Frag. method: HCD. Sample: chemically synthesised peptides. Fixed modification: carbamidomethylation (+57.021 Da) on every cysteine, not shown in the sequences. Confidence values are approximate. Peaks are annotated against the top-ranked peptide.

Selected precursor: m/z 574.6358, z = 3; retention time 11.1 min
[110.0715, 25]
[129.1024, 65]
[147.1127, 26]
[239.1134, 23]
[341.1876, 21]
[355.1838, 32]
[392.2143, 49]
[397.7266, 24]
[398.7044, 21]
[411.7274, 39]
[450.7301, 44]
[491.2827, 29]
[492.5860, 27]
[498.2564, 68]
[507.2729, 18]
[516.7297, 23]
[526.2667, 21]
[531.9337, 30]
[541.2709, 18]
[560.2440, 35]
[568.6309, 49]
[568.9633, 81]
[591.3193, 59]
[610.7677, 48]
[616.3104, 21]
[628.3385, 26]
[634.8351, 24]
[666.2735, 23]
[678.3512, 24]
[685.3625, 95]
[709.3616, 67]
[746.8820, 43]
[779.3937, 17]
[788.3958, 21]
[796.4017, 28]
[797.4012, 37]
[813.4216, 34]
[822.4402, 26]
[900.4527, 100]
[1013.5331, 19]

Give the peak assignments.
m/z 147.1127: y1 +K
m/z 392.2143: y4 +TGS
m/z 491.2827: y5 +V
m/z 628.3385: y6 +H
m/z 685.3625: y7 +G
m/z 813.4216: y8 +Q
m/z 900.4527: y9 +S
m/z 450.7301: y9++
m/z 1013.5331: y10 +L
m/z 507.2729: y10++
m/z 591.3193: y12++ +PA
m/z 634.8351: y13++ +S
m/z 678.3512: y14++ +S
m/z 746.8820: y15++ +H
m/z 498.2564: y15+++
m/z 797.4012: y16++ +T
m/z 531.9337: y16+++
m/z 541.2709: b5
m/z 709.3616: b7 +PA
m/z 355.1838: b7++
m/z 822.4402: b8 +L
m/z 411.7274: b8++
m/z 616.3104: b12++
m/z 788.3958: b16++
m/z 129.1024: y1-H2O
m/z 796.4017: y8-NH3
m/z 398.7044: y8-NH3++
m/z 779.3937: b16-H2O++
m/z 568.6309: precursor-H2O+++
m/z 568.9633: precursor-NH3+++
m/z 239.1134: internal-TH
m/z 110.0715: imm. H

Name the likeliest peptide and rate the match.
KTHSSPALSQGHVTGSK
Confidence: firm, 99%